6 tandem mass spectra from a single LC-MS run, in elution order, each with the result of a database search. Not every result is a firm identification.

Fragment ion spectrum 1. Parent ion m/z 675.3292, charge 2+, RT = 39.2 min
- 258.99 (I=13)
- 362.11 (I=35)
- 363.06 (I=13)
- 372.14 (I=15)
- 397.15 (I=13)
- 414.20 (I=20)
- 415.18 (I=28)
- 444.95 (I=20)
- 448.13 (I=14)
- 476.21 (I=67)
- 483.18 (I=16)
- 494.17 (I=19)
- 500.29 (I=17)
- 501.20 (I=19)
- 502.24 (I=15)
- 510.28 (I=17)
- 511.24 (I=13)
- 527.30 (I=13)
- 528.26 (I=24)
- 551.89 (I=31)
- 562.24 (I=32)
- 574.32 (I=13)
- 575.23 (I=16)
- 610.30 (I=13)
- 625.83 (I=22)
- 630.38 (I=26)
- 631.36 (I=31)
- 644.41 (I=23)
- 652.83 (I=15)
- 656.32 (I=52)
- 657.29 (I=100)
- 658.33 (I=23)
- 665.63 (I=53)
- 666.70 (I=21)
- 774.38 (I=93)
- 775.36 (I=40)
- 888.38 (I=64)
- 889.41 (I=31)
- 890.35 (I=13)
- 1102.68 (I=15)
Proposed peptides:
1. VFDVNPDGKSDR isolated at M+1 (0.75)
Fragment annotation:
| m/z | ion |
|---|---|
| 562.24 | y5 |
| 774.38 | y7 |
| 888.38 | y8 |
| 444.95 | y8++ |
| 494.17 | y9++ |
| 1102.68 | y10 |
| 551.89 | y10++ |
| 362.11 | b3 |
| 575.23 | b5 |
| 665.63 | parent-H2O++ |
| 363.06 | b3 iso1 |
| 775.36 | y7 iso1 |
| 889.41 | y8 iso1 |

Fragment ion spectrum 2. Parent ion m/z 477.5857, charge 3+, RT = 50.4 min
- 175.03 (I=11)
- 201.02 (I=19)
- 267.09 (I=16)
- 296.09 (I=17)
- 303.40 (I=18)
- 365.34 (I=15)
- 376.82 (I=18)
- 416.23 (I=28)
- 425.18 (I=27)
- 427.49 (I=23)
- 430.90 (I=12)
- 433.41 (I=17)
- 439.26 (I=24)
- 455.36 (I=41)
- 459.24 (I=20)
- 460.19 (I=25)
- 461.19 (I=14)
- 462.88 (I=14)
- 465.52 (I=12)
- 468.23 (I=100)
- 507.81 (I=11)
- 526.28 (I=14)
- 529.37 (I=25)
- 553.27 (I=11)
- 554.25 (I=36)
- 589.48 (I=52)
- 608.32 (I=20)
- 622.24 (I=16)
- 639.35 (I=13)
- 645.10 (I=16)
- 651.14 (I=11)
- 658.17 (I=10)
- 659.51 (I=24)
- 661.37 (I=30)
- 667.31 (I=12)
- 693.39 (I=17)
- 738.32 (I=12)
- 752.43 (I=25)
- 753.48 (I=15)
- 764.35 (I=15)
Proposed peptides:
1. IQHNISALN[Deamidated]TYR (0.98)
Calculated mass: 1429.7314 Da | Explained intensity: 18% | Order not fixed by the main ion series: Q2-S6, T10-Y11
Fragment annotation:
| m/z | ion |
|---|---|
| 175.03 | y1 |
| 439.26 | y3 |
| 554.25 | y4 |
| 667.31 | y5 |
| 738.32 | y6 |
| 659.51 | y11++ |
| 693.39 | b6 |
| 764.35 | b7 |

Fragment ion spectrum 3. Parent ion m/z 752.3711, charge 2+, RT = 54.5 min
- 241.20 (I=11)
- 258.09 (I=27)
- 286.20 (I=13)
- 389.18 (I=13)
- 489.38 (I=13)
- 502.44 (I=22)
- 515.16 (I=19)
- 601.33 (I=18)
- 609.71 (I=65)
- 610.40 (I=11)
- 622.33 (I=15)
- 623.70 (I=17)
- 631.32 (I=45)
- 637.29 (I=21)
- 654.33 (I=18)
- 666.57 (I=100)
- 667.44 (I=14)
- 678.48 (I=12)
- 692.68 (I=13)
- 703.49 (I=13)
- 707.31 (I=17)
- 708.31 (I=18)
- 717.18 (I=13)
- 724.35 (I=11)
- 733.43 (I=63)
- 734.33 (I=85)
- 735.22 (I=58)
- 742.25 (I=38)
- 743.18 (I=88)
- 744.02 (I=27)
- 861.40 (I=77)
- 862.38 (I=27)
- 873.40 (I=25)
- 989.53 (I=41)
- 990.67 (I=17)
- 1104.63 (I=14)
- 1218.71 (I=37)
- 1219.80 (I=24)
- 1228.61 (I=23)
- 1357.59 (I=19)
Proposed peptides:
1. WVNDKN[Deamidated]DELLEK (0.90)
Calculated mass: 1502.7253 Da | Explained intensity: 50% | Order not fixed by the main ion series: W1-V2, N6-D7
Fragment annotation:
| m/z | ion |
|---|---|
| 389.18 | y3 |
| 502.44 | y4 |
| 631.32 | y5 |
| 861.40 | y7 |
| 989.53 | y8 |
| 1104.63 | y9 |
| 1218.71 | y10 |
| 609.71 | y10++ |
| 286.20 | b2 |
| 515.16 | b4 |
| 873.40 | b7 |
| 1228.61 | b10 |
| 1357.59 | b11 |
| 258.09 | a2 or y2-H2O |
| 743.18 | parent-H2O++ |
| 862.38 | y7 iso1 |
| 990.67 | y8 iso1 |
| 1219.80 | y10 iso1 |

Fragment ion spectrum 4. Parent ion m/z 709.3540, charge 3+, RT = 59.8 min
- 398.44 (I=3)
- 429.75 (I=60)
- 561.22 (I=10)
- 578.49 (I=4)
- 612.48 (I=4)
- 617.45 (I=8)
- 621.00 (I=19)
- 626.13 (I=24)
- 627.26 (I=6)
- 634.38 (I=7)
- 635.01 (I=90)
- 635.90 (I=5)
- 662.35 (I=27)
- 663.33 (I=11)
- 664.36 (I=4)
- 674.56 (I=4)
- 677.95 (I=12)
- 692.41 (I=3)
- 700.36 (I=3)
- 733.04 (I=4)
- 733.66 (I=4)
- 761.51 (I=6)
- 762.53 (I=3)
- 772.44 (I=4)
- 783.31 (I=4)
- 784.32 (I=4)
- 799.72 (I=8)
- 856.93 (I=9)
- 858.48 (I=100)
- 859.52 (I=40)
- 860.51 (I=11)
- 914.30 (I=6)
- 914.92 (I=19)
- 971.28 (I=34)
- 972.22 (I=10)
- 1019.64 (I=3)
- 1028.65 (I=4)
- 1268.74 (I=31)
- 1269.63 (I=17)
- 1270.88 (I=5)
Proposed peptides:
1. GQLDDSRPNN[Deamidated]GIPVTGESIR (0.80)
2. GQLDDSRPN[Deamidated]NGIPVTGESIR (0.15)
The fragments leave the site open.
Fragment annotation (best match):
| m/z | ion |
|---|---|
| 561.22 | y5 |
| 662.35 | y6 |
| 761.51 | y7 |
| 858.48 | y8 |
| 429.75 | y8++ |
| 1028.65 | y10 |
| 677.95 | y13++ |
| 799.72 | y15++ |
| 856.93 | y16++ |
| 914.92 | y17++ |
| 971.28 | y18++ |
| 772.44 | b7 |
| 578.49 | b11++ |
| 1268.74 | b12 |
| 635.01 | b12++ |
| 733.04 | b14++ |
| 783.31 | b15++ |
| 663.33 | y6 iso1 |
| 762.53 | y7 iso1 |
| 859.52 | y8 iso1 |
| 1269.63 | b12 iso1 |

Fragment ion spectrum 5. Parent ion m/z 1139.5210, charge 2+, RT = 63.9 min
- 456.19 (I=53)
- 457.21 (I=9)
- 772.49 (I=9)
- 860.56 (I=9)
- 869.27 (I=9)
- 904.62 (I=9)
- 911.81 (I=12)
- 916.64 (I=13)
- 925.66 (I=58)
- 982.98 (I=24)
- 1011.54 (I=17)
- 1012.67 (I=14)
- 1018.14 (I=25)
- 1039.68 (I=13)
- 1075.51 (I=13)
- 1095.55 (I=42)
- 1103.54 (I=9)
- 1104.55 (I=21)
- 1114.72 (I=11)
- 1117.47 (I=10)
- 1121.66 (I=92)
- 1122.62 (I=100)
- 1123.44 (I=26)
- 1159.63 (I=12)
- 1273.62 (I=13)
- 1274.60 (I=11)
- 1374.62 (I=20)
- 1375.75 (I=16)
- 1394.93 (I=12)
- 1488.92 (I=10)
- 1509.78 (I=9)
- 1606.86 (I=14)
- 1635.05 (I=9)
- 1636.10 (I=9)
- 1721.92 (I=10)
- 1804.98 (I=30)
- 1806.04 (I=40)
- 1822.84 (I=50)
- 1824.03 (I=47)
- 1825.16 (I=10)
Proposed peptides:
1. EALN[Deamidated]NTFITNHYSSNDPDPK (0.55)
2. EALNN[Deamidated]TFITNHYSSNDPDPK (0.30)
3. EALNNTFITN[Deamidated]HYSSNDPDPK (0.05)
The fragments leave the site open.
Fragment annotation (best match):
| m/z | ion |
|---|---|
| 456.19 | y4 |
| 772.49 | y7 |
| 1159.63 | y10 |
| 1273.62 | y11 |
| 1374.62 | y12 |
| 925.66 | y16++ |
| 982.98 | y17++ |
| 1039.68 | y18++ |
| 904.62 | b8 |
| 1822.84 | b16 |
| 1018.14 | b18++ |
| 916.64 | y16-H2O++ |
| 457.21 | y4 iso1 |
| 1274.60 | y11 iso1 |
| 1375.75 | y12 iso1 |
| 1824.03 | b16 iso1 |

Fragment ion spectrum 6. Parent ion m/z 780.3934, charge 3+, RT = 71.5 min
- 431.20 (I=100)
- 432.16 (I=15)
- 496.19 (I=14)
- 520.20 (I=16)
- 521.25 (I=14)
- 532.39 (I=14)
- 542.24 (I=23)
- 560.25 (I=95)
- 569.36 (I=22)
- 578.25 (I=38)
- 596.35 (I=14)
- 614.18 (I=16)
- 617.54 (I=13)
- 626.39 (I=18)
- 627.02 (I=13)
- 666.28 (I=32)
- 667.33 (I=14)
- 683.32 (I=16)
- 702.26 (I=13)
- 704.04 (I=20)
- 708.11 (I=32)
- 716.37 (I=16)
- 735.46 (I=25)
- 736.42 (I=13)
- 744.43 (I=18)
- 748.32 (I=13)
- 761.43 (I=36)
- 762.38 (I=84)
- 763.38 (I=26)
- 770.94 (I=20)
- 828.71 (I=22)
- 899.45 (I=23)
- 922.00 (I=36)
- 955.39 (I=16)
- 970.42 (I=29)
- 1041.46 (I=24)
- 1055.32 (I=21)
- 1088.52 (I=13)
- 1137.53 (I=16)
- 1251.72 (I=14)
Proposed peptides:
1. TEN[Ammonia-loss]GLGEIKYPLAADTNHAVSR (0.35)
Fragment annotation:
| m/z | ion |
|---|---|
| 569.36 | y5 |
| 683.32 | y6 |
| 899.45 | y8 |
| 970.42 | y9 |
| 1041.46 | y10 |
| 578.25 | y11++ |
| 1251.72 | y12 |
| 626.39 | y12++ |
| 708.11 | y13++ |
| 1055.32 | y20++ |
| 1088.52 | b10 |
| 1137.53 | y11-NH3 |
| 666.28 | b7-H2O or y6-NH3 |
| 828.71 | y15++ or b16++ |

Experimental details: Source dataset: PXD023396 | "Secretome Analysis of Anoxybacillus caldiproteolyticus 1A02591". In terms of species, the sample is from Thermaerobacillus caldiproteolyticus. Experimental condition: strain: 1A02591; material: culture supernatant (secretome); medium: casein medium (0.3% casein, 0.2% yeast extract, artificial seawater, pH 7.5); time: 12 h growth at 55°C; extract: TCA/acetone precipitated proteins, trypsin digest; genome: JAEILW000000000. Proteins were digested with trypsin. Which instrument and fragmentation? LTQ Orbitrap Elite and CID. Fragments were measured at unit resolution, so match them within 0.5 m/z.